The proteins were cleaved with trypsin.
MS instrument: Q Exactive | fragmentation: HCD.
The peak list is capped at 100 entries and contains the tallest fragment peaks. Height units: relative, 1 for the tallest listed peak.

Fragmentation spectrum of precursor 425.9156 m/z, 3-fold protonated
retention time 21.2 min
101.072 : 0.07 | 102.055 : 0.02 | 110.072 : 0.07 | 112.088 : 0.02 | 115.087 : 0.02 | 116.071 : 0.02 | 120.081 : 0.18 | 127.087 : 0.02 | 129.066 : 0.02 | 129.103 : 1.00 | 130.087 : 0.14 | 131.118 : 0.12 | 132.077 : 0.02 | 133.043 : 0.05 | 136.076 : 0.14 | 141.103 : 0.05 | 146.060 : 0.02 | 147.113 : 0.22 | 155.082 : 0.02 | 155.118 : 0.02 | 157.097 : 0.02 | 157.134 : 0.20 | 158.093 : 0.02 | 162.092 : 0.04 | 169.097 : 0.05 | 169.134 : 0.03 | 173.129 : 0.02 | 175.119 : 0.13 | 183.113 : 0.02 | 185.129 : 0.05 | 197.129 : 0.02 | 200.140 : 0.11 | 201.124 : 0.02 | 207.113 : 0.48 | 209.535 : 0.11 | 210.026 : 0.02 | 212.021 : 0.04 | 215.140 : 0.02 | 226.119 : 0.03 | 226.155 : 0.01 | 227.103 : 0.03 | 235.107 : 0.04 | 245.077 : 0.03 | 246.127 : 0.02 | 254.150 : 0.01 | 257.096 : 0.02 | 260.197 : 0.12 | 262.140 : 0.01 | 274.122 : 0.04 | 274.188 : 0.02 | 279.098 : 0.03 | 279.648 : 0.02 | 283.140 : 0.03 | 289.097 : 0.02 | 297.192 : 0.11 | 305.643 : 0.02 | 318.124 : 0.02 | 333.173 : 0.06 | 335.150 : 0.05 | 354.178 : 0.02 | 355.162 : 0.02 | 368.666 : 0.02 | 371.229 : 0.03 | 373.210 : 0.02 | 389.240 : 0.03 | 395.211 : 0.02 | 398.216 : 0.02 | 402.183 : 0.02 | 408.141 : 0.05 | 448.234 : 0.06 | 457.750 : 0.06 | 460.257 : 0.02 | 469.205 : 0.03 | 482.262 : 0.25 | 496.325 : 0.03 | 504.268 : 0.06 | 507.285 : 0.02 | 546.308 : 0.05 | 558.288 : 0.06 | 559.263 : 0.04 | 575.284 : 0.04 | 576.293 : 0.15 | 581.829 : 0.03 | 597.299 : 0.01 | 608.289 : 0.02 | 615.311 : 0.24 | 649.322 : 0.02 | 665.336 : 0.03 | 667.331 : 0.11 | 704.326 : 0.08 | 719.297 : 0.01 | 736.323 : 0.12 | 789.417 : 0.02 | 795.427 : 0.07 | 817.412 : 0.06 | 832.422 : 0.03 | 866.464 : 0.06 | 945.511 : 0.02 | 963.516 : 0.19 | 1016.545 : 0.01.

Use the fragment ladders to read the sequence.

With m/z 425.9156 and charge 3+, the precursor has a neutral mass of 1274.725 Da.

y ions read from the C-terminal end; the starting point is water plus a proton (19.018):
y1 147.113: +128.095 = K
y2 260.197: +113.084 = L/I
y3 389.240: +129.043 = E
y4 504.268: +115.028 = D
y5 667.331: +163.063 = Y
y6 795.427: +128.096 = K
y7 866.464: +71.037 = A
y8 963.516: +97.052 = P
Delta (MH+ - last y): 312.22 = tentatively R + R

b series, N-terminal end first, starting from the mass of a proton (1.007):
b2 185.129: +184.122 = maybe A + L/I; order not shown
b 1016.545: +831.416 = a gap (residues unknown)
MH+ - H2O - last b ion: 241.18 = maybe K + L/I; order not shown

Joining the ladders at b 185.129 and y 963.516: 128.09 = K

Combined: [184.122]KPAKYDELK. These steps give only the mass of each gap. Read L as L or I.

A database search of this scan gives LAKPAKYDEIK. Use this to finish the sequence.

184.122: LA, 184.121 by calculation
The peptide's calculated mass is 1274.723 Da.

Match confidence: high, 99%
Peaks accounted for: 102.055 = imm. E | 129.103 = y1-H2O | 130.087 = y1-NH3 | 136.076 = imm. Y | 147.113 = y1 | 157.134 = a2 | 185.129 = b2 | 197.129 = b4-NH3^2 | 260.197 = y2 | 297.192 = internal AKP | 371.229 = y3-H2O | 389.240 = y3 | 398.216 = y6^2 | 408.141 = internal YDE | 460.257 = internal PAKY | 482.262 = y8^2 | 504.268 = y4 | 546.308 = y9^2 | 575.284 = internal PAKYD | 581.829 = y10^2 | 649.322 = y5-H2O | 667.331 = y5 | 704.326 = internal PAKYDE | 795.427 = y6 | 866.464 = y7 | 945.511 = y8-H2O | 963.516 = y8 | 1016.545 = b9